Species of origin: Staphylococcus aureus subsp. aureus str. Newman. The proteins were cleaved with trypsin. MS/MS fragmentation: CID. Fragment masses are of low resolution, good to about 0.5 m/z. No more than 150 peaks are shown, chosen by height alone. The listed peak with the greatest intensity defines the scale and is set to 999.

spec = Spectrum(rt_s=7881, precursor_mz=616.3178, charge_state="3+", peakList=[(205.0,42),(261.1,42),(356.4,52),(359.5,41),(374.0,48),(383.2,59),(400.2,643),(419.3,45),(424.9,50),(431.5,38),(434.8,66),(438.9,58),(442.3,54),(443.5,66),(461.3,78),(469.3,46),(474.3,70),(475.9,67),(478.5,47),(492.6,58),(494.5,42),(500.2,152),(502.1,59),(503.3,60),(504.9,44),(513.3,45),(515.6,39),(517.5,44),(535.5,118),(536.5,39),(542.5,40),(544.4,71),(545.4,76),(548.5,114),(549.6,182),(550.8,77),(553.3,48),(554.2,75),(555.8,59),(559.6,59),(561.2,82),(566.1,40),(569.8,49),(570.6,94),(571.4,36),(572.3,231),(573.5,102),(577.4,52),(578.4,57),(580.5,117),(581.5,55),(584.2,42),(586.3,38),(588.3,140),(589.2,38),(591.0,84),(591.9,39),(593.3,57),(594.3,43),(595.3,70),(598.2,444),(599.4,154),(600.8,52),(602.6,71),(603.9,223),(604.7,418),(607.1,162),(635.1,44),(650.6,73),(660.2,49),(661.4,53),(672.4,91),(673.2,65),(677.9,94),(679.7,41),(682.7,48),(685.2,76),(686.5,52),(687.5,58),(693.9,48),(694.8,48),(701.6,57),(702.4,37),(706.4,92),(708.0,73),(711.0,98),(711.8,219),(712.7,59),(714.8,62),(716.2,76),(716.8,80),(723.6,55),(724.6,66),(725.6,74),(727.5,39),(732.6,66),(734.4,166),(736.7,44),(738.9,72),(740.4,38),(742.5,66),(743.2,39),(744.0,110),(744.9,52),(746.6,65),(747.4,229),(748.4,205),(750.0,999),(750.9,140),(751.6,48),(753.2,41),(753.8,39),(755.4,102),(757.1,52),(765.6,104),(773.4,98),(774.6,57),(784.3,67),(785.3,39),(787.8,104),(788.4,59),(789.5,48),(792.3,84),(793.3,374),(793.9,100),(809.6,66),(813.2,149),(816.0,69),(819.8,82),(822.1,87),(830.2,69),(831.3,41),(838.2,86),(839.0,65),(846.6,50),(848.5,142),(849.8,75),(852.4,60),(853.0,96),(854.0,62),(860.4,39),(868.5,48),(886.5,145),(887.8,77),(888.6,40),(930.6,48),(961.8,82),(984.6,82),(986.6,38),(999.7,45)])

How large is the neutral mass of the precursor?
1845.932 Da, the result of (m/z minus 1.00728) times 3.

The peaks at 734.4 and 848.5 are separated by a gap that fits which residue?
The observed gap, 114.1, agrees with the residue mass of asparagine (N), 114.0.

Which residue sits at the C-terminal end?
Residue: arginine (R).

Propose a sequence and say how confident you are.
- GM[Oxidation]LTGPVTILNWSFER[Label:13C(6)15N(4)] (high)

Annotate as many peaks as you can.
461.3 y3 | 734.4 y5 | 848.5 y6 | 588.3 y9++ | 765.6 y13++ | 822.1 y14++ | 419.3 b4 | 672.4 b7 | 773.4 b8 | 886.5 b9 | 500.2 b10++ | 548.5 y4 or b11-H2O++